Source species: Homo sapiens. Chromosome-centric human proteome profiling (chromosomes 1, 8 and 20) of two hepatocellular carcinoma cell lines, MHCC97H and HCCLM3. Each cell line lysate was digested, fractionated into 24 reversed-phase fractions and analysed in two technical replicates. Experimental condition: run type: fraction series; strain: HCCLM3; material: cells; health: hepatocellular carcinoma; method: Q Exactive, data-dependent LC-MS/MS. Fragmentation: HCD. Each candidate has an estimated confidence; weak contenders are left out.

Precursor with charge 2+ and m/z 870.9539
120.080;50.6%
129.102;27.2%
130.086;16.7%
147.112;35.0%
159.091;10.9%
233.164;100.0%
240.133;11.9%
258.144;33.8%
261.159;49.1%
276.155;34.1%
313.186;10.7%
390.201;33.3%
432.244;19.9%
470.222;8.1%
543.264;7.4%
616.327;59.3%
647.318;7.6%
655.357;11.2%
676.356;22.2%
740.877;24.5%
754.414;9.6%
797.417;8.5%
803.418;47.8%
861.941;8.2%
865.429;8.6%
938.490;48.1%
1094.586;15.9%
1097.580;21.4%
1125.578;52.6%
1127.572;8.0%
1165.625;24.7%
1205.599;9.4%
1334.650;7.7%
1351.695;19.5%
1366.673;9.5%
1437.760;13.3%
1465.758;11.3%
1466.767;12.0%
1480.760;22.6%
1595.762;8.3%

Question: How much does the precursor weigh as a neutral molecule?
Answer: Take the m/z, subtract 1.00728, multiply what remains by 2, and you get 1739.893 Da.

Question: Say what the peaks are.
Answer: 120.08 [Imm-F], 129.10 [y1-H2O], 130.09 [y1-NH3], 147.11 [y1], 159.09 [Imm-W], 233.16 [a2], 258.14 [y2-H2O], 261.16 [b2], 276.16 [y2], 390.20 [b3], 432.24 [y4], 470.22 [int PSGVE], 543.26 [int EWAR], 616.33 [y6], 647.32 [b5], 676.36 [y12++], 740.88 [y13++], 797.42 [y14++], 803.42 [b6], 861.94 [prec-H2O++], 938.49 [y9], 1094.59 [y10], 1097.58 [a9], 1125.58 [b9], 1165.63 [y11], 1205.60 [b10-NH3], 1351.70 [y12], 1366.67 [b12], 1437.76 [a13], 1465.76 [b13], 1466.77 [b13 M+1], 1480.76 [y13]

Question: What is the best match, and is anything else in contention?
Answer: FIEWARPPQPSGVEK, 0.99